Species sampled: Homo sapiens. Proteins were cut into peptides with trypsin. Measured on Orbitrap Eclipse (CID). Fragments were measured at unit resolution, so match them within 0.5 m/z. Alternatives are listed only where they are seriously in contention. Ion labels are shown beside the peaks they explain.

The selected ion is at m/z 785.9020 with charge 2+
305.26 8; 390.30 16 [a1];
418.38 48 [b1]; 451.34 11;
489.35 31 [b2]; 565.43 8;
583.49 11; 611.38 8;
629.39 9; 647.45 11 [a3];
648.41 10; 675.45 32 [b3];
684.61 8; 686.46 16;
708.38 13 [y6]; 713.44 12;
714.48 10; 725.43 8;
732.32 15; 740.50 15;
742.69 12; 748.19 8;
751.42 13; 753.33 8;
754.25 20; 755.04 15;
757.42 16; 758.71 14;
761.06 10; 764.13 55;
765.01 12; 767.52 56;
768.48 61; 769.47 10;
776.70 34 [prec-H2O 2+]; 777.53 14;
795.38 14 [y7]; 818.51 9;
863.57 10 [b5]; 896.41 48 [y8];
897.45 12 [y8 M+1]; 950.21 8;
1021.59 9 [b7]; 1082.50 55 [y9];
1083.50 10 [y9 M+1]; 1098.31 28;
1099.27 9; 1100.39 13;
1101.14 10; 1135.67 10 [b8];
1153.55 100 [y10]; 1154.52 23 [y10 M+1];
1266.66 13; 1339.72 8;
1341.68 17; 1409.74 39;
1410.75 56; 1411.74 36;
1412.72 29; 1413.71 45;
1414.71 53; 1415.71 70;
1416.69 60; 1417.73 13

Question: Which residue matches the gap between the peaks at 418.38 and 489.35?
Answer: Spacing 70.97 -> alanine (A), residue mass 71.04.

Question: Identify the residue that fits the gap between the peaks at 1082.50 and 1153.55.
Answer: The spacing comes out at 71.05. That corresponds to alanine (A), residue mass 71.04.

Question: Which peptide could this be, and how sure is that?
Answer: {"(+304.21)-LAWTSGTNC(+57.02)TR": "99%"}

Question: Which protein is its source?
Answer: Non-selective voltage-gated ion channel VDAC2 (VDAC2, P45880), residues 219 to 229.

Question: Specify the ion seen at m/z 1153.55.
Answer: m/z 1153.55 is labelled y10, which refers to the last 10 residues (AWTSGTNCTR), charge 1+.

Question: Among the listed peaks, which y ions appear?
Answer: y6, y7, y8, y9 and y10.

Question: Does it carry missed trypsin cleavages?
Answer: Missed sites: 0.